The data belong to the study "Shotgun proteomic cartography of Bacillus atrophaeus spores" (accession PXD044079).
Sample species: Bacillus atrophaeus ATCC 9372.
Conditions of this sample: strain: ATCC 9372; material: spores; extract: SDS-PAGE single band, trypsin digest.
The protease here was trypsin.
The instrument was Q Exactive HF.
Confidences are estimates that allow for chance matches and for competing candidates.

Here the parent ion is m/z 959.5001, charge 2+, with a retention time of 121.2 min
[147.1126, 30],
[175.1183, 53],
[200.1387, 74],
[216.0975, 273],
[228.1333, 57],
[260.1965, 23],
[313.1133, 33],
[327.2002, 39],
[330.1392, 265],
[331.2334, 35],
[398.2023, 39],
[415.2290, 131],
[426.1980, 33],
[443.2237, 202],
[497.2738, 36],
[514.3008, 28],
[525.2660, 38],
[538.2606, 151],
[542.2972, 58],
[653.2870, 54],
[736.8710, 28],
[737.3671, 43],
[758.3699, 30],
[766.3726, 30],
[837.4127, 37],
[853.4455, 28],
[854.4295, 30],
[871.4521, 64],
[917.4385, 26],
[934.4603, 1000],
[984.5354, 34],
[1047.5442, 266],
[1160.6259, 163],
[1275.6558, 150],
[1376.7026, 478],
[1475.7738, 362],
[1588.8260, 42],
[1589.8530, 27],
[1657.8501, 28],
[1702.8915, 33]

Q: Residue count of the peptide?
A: Number of residues: 17.

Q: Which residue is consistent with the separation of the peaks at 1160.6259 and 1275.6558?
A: The separation is 115.0299, consistent with aspartate (D) at residue mass 115.0269.

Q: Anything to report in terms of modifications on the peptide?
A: No modifications to list.

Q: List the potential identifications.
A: {"SQNIVTDLLPALDSFER": "99%"}

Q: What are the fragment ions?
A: 175.1183 [y_1+]; 538.2606 [y_4+]; 653.2870 [y_5+]; 766.3726 [y_6+]; 837.4127 [y_7+]; 934.4603 [y_8+]; 1047.5442 [y_9+]; 1160.6259 [y_10+]; 1275.6558 [y_11+]; 1376.7026 [y_12+]; 1475.7738 [y_13+]; 1702.8915 [y_15+]; 216.0975 [b_2+]; 330.1392 [b_3+]; 443.2237 [b_4+]; 542.2972 [b_5+]; 758.3699 [b_7+]; 871.4521 [b_8+]; 984.5354 [b_9+]; 917.4385 [y_8-NH3+]; 313.1133 [b_3-NH3+]; 426.1980 [b_4-NH3+]; 525.2660 [b_5-NH3+]; 853.4455 [b_8-H2O+]; 854.4295 [b_8-NH3+]; 415.2290 [a_4+]; 514.3008 [a_5+]; 200.1387 [int(NI-CO)]; 228.1333 [int(NI)]; 327.2002 [int(NIV)]